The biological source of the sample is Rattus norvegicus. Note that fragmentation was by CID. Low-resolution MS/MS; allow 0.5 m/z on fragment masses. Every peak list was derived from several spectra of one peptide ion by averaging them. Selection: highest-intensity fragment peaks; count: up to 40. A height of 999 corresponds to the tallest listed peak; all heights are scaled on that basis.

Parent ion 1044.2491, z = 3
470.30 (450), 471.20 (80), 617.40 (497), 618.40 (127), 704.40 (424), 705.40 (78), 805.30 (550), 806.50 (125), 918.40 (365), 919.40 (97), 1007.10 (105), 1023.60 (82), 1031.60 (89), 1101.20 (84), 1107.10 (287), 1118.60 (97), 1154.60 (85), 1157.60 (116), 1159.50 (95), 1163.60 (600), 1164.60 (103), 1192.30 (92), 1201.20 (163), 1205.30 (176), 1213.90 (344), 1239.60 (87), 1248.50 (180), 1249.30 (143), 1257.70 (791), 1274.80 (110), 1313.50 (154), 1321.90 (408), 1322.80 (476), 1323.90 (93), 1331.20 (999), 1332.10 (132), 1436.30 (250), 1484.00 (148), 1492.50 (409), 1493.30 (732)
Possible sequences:
* VDIHLLELLLYVEEFDASLLTSFPLLK, very likely, 90%
Modifications: none
Chemical formula: C150H236N30O42
Theoretical neutral mass: 3129.7253 Da
Cleavages seen: 10 of 26
Stretches of unproven order: V1-Y11, V12-A17, P24-L25
Interpreted peaks:
y4	470.30
y5	617.40
y6	704.40
y7	805.30
y8	918.40
y9	1031.60
y10	1118.60
b11	1322.80
b17++	1007.10
b19++	1107.10
b20++	1163.60
b21++	1213.90
b22++	1257.70
b23++	1331.20
b25++	1436.30
b26++	1493.30
b20-H2O++	1154.60
b21-H2O++	1205.30
b26-H2O++	1484.00
y4 isotope	471.20
y5 isotope	618.40
y6 isotope	705.40
y8 isotope	919.40
b11 isotope	1323.90